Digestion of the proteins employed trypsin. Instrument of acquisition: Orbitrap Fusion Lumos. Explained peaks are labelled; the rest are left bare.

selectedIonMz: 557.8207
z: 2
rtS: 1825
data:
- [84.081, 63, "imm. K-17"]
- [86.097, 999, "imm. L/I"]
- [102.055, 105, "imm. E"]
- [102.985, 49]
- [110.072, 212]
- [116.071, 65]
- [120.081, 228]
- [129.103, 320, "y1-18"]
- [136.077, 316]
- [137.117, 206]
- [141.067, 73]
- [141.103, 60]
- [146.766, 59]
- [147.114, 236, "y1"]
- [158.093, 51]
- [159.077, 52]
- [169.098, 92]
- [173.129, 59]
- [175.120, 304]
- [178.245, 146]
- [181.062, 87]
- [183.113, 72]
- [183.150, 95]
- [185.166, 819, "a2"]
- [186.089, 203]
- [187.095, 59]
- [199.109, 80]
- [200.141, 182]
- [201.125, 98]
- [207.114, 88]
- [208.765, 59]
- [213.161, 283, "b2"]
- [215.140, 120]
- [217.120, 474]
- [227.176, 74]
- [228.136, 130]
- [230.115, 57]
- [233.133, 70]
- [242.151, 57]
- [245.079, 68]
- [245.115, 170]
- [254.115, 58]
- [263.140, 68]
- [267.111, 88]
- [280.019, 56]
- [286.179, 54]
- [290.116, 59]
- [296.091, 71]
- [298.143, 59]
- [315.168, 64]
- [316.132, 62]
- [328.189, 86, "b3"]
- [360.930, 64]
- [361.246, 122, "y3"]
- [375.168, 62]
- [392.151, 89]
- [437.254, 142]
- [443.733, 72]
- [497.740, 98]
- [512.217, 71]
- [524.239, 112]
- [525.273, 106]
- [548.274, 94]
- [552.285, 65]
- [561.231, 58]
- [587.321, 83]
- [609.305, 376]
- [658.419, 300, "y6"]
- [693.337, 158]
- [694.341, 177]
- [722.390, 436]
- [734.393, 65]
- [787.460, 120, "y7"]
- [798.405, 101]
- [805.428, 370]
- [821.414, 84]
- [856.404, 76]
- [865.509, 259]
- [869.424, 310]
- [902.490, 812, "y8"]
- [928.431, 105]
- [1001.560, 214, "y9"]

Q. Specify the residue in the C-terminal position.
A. Lysine, symbol K.

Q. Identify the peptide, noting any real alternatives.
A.
* IVDEPTVLTK | 0.99

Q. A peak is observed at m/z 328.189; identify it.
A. The ion b3 gives the peak at m/z 328.189; it corresponds to the first 3 residues (IVD), charge 1+.

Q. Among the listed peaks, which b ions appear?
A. b2 and b3.

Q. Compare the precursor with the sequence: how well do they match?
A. From the calculated m/z, 557.8213, an error of -1.2 ppm follows.

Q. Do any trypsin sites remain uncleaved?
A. No.